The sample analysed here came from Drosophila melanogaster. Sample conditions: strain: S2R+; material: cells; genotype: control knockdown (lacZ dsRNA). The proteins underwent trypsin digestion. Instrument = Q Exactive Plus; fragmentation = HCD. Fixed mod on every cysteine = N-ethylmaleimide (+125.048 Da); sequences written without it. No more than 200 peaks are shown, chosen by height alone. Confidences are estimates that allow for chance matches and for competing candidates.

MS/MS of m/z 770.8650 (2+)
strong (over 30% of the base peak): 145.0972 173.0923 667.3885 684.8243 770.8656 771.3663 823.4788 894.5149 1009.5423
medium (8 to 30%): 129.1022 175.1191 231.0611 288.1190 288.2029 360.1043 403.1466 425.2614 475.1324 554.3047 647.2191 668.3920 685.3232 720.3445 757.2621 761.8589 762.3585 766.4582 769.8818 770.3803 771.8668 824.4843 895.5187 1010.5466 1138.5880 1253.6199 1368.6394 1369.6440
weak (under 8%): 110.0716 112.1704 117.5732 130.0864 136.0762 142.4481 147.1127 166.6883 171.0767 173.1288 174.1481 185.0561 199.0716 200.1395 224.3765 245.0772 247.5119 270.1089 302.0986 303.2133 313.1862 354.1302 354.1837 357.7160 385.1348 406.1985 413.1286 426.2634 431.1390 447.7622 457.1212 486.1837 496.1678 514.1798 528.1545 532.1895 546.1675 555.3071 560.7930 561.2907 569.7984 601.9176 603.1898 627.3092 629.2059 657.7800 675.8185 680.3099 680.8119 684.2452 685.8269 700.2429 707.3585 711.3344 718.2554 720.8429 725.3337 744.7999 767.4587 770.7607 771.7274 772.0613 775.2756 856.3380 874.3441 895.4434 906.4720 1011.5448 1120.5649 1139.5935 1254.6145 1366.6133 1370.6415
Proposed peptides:
1. TADDEDAGVLEHLR, 99%
Precursor mass error: -0.7 ppm
Matched intensity: 86%
Bonds covered: 13 of 13
Protein match: Exportin-2 (Cse1, Q9XZU1)
Location: 258-271
Organism: Drosophila melanogaster
Neutral mass: 1539.715 Da
Order not fixed by the main ion series: none
Explained peaks: 770.8656 precursor(2+), 823.4788 y(7), 894.5149 y(8), 1009.5423 y(9), 771.3663 precursor(2+) iso1, 667.3885 y(5), 145.0972 a(2), 684.8243 y(12)(2+), 173.0923 b(2), 425.2614 y(3), 554.3047 y(4), 1368.6394 y(12), 175.1191 y(1), 1138.5880 y(10), 403.1466 b(4), 288.1190 b(3), 1253.6199 y(11), 1010.5466 y(9) iso1, 761.8589 precursor-H2O(2+), 766.4582 y(6), 762.3585 precursor-H2O(2+) iso1, 895.5187 y(8) iso1, 720.3445 y(13)(2+), 647.2191 b(6), 475.1324 internal DDED, 824.4843 y(7) iso1, 360.1043 internal DDE, 1369.6440 y(12) iso1, 668.3920 y(5) iso1, 288.2029 y(2), 685.3232 y(12)(2+) iso1, 757.2621 b(8)-H2O, 231.0611 internal DD, 771.8668 precursor(2+) iso2, 514.1798 b(5)-H2O, 629.2059 b(6)-H2O, 627.3092 y(11)(2+), 245.0772 internal DE, 1139.5935 y(10) iso1, 385.1348 b(4)-H2O, 532.1895 b(5), 569.7984 y(10)(2+), 700.2429 b(7)-H2O, 270.1089 b(3)-H2O, 1254.6145 y(11) iso1, 555.3071 y(4) iso1, 1366.6133 b(13), 685.8269 y(12)(2+) iso2, 856.3380 b(9)-H2O, 431.1390 internal ADDE, 720.8429 y(13)(2+) iso1, 775.2756 b(8), 718.2554 b(7), 561.2907 y(10)-H2O(2+) iso1, 711.3344 y(13)-H2O(2+), 1011.5448 y(9) iso2, 874.3441 b(9), 447.7622 y(8)(2+), 302.0986 internal ADD, 560.7930 y(10)-H2O(2+), 767.4587 y(6) iso1, 110.0716 H immonium, 1370.6415 y(12) iso2, 675.8185 y(12)-H2O(2+), 426.2634 y(3) iso1